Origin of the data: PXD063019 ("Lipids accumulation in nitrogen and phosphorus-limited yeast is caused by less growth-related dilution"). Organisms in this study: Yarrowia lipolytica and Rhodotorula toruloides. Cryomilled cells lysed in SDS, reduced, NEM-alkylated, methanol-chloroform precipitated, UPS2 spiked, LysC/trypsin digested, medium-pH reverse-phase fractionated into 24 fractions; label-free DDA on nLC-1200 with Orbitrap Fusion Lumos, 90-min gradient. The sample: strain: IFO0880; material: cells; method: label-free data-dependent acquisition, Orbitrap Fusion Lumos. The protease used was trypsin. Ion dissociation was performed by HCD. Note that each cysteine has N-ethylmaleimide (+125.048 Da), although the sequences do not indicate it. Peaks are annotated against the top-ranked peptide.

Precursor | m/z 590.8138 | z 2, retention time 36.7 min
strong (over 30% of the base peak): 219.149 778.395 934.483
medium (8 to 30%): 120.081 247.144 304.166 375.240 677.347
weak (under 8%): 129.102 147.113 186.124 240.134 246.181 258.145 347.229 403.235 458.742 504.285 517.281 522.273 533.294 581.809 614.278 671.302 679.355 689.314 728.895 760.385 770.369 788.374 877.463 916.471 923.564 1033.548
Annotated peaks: 120.081 -> immonium F; 129.102 -> y1-H2O; 147.113 -> y1; 219.149 -> a2; 240.134 -> int(GVT-H2O); 246.181 -> y2; 247.144 -> b2; 258.145 -> int(GVT); 304.166 -> b3; 347.229 -> y3; 375.240 -> a4; 403.235 -> b4; 458.742 -> y10-H2O 2+; 504.285 -> b5; 517.281 -> y11 2+; 533.294 -> y5; 581.809 -> p-H2O 2+; 677.347 -> y7; 760.385 -> y8-H2O; 778.395 -> y8; 877.463 -> y9; 916.471 -> y10-H2O; 934.483 -> y10; 1033.548 -> y11
Putative peptide: FVGVTSGGETVK
Est. probability: 99%
Elemental formula: C52H85N13O18
Calculated monoisotopic mass: 1179.6136 Da
Intensity explained: 95%
Bond coverage: 9 of 11
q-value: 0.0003
Neutral mass: 1179.613 Da